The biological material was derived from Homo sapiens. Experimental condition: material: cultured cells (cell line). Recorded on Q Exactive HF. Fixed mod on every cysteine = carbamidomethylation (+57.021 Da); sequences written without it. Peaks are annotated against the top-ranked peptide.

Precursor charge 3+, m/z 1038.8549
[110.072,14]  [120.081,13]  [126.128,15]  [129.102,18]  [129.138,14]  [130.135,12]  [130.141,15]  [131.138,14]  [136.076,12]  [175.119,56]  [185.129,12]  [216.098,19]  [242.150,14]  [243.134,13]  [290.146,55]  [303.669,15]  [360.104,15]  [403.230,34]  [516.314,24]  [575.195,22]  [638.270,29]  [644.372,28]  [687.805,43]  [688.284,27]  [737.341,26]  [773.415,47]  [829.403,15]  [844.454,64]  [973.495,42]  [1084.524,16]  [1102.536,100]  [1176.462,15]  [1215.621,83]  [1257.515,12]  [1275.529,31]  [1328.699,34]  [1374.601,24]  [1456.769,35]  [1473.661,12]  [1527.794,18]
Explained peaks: -
Rank 1: not identified